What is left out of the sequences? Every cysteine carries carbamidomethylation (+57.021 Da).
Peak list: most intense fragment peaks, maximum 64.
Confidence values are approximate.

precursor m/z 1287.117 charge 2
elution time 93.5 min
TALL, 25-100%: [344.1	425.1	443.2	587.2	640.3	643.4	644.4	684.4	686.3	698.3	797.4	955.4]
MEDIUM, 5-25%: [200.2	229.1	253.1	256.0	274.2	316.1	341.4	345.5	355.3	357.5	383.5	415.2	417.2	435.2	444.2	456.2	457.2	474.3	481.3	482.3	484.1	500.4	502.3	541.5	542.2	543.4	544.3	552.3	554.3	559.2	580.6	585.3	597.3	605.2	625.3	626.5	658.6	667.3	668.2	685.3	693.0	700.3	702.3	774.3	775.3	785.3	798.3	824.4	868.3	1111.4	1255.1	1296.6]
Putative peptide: EM[Oxidation]GTGLVVTELMGQGVSGITGDYSR [probable]
Mods: oxidation on M2
Molecular formula: C107H177N29O40S2
Cleavages seen: 9 of 24
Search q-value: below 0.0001
Order taken from the database: E1-T4, G5-L6, V7-M12, G13-Q14, G15-V16, G18-I19, G21-D22, Y23-R25
Fragment assignments: 686.3 is b(7)-H2O | 425.1 is y(3) | 587.2 is b(6)-H2O | 955.4 is y(9) | 698.3 is y(6) | 1111.4 is y(11) | 868.3 is y(8) | 435.2 is b(4) | 597.3 is y(5) | 417.2 is b(4)-H2O | 1296.6 is y(13) | 605.2 is b(6) | 785.3 is b(8)-H2O | 316.1 is b(3)-H2O

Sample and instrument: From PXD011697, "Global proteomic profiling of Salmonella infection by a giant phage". Organism(s): Salmonella phage SPN3US. Sample details: material: cells; medium: M9CA medium with glucose. Enzymatic digestion was performed using trypsin. Recorded on Orbitrap Fusion Lumos. The fragment scans are low resolution (about ±0.5 m/z).